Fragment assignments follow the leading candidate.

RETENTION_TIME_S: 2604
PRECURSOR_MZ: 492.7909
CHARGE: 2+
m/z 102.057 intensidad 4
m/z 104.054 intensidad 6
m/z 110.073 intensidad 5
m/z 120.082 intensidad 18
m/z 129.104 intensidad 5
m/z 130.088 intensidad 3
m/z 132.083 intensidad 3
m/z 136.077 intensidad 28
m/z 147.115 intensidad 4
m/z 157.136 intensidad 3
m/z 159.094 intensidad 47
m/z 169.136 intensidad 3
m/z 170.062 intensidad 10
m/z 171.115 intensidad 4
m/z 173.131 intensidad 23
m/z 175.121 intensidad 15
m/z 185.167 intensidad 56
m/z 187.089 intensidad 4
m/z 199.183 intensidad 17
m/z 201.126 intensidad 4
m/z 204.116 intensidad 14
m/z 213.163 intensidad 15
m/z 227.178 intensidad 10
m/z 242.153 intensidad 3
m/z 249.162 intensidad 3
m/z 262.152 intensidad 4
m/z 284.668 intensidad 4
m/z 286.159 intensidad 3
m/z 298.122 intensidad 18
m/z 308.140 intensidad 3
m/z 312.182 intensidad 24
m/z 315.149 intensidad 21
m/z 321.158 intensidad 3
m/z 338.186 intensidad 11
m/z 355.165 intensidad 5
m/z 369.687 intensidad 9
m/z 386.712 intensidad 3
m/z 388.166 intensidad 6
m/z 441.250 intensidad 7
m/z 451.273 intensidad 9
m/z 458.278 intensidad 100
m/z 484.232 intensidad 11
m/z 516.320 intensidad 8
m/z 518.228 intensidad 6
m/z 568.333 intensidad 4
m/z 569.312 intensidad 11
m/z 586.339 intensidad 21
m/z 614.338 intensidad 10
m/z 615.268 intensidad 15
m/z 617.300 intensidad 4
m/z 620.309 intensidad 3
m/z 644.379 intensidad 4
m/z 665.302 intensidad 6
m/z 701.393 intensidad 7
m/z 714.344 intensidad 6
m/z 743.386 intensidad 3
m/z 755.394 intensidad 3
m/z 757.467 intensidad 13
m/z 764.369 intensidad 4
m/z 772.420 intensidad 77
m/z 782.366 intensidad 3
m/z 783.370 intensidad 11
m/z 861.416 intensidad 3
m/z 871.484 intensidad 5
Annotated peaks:
458.278 → y4
772.420 → y6
185.167 → a2
159.094 → imm(W)
586.339 → y5
315.149 → internal WQ
213.163 → b2
175.121 → y1
569.312 → y5-NH3
441.250 → y4-NH3
871.484 → y7
262.152 → y2
568.333 → y5-H2O
284.668 → y5-H2O 2+
286.159 → internal VW
386.712 → y6 2+
755.394 → y6-NH3
Plausible peptides:
1. LVWQPVSR, very high, 99%
Mods: none
Cleavages seen: 6 of 7
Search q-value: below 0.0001
Probable co-eluting peptide: VPAGEYFVMGDHR (3+, m/z 493.24): y2 312.182, y4 484.232, b6 617.300, y6 714.344, b7 764.369, y7 861.416

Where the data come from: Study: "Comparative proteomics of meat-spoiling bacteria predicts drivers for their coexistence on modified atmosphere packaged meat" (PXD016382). Sample details: material: bacterial cells; medium: meat simulation medium; time: exponential growth phase. Digest: trypsin. Measured on Q Exactive HF-X (HCD).